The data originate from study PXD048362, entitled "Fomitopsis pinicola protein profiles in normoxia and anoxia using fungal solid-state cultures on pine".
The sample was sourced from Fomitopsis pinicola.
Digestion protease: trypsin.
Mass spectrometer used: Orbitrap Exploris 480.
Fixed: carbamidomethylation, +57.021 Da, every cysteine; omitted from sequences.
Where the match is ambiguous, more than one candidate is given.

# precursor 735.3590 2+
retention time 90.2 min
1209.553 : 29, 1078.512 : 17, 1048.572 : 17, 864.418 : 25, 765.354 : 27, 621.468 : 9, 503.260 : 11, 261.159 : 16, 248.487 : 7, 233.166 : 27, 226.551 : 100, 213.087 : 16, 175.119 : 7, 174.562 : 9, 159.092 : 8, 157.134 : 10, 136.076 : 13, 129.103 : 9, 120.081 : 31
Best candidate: FLMDVVFDEAGAR (confidence 99%)
Precursor mass error: +0.9 ppm | Explained intensity: 49% | Source protein: Autophagy protein 5 (FOMPIDRAFT_1039826, S8G3X5) | Residues: 74-86 | Precursor neutral mass: 1468.703 Da
Fragment annotation:
1209.553 : 29 (y11), 1078.512 : 17 (y10), 1048.572 : 17 (unknown), 864.418 : 25 (y8), 765.354 : 27 (y7), 621.468 : 9 (unknown), 503.260 : 11 (y5), 261.159 : 16 (b2), 248.487 : 7 (unknown), 233.166 : 27 (a2), 226.551 : 100 (unknown), 213.087 : 16 (unknown), 175.119 : 7 (y1), 174.562 : 9 (unknown), 159.092 : 8 (unknown), 157.134 : 10 (unknown), 136.076 : 13 (unknown), 129.103 : 9 (unknown), 120.081 : 31 (immonium F)